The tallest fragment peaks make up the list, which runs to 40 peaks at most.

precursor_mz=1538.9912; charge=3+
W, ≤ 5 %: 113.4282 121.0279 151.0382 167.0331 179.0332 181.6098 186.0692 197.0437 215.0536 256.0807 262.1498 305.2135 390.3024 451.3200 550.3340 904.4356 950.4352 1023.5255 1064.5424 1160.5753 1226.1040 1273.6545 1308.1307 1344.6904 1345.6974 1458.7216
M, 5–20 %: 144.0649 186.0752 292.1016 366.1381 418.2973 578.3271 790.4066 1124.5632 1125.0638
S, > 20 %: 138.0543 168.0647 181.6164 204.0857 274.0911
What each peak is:
- ox HexNAc fragment, 138.0543
- ox HexNAc fragment, 144.0649
- ox HexNAc-2H2O, 168.0647
- ox HexNAc-H2O, 186.0752
- ox HexNAc, 204.0857
- y2, 262.1498
- ox NeuAc-H2O, 274.0911
- ox NeuAc, 292.1016
- tag ion, 305.2135
- ox HexHexNAc, 366.1381
- a1, 390.3024
- b1, 418.2973
- a2, 550.3340
- b2, 578.3271
- b4, 790.4066
- b5, 950.4352
- Y1^2, 1124.5632
- Y1^2 M+1, 1125.0638
- b7, 1160.5753
- Y2^2, 1226.1040
- b8, 1273.6545
- b9, 1344.6904
- b9 M+1, 1345.6974
Assignment: [+304.2071]-LC[+57.0215]PDC[+57.0215]PLLAPLN[+2569.9046]DSR
Confidence: 90%
Elemental formula: C179[13C]7H305N29[15N]2O98S2
Explained intensity: 83%
Protein: Alpha-2-HS-glycoprotein (AHSG, P12763)
Location: 145-159
Measured neutral mass: 4613.952 Da

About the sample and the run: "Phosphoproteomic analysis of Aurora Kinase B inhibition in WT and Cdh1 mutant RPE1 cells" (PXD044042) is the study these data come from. The material is from Homo sapiens. The sample: strain: RPE1; material: cells; tmt mix: wild type and Cdh1 mutant, barasertib and untreated. The protease used was trypsin. Instrument: Orbitrap Eclipse (fragmentation by HCD).